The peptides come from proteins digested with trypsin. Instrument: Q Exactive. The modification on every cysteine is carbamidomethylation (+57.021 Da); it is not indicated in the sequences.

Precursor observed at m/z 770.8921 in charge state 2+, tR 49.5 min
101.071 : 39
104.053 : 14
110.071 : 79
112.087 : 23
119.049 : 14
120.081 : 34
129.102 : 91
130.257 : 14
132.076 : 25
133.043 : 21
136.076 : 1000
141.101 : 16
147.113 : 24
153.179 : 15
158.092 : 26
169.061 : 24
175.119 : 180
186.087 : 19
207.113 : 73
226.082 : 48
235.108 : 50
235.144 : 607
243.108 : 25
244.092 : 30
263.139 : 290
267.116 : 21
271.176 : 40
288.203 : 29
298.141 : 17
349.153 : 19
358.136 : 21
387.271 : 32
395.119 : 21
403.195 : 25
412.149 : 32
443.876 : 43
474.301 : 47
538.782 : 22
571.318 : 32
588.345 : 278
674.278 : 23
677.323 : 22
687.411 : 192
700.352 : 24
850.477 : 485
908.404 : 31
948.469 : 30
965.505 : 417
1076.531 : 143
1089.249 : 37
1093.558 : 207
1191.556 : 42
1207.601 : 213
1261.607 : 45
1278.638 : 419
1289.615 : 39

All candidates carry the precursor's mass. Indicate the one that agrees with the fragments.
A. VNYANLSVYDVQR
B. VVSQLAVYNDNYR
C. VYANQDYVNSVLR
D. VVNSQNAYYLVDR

C
Matches (b and y ions) = 2 for A, 1 for B, 12 for C and 1 for D.

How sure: secure
Fragment matches: 101.071: Imm-Q | 112.087: Imm-R-NH3 | 136.076: Imm-Y | 158.092: y1-NH3 | 175.119: y1 | 186.087: int. AN | 207.113: int. YA-CO | 235.108: int. YA | 235.144: a2 | 243.108: int. NQ | 244.092: int. QD | 263.139: b2 | 271.176: y2-NH3 | 288.203: y2 | 349.153: int. YAN | 358.136: int. NQD | 387.271: y3 | 474.301: y4 | 571.318: y5-NH3 | 588.345: y5 | 674.278: b6-NH3 | 687.411: y6 | 850.477: y7 | 948.469: y8-NH3 | 965.505: y8 | 1076.531: y9-NH3 | 1093.558: y9 | 1207.601: y10 | 1261.607: y11-NH3 | 1278.638: y11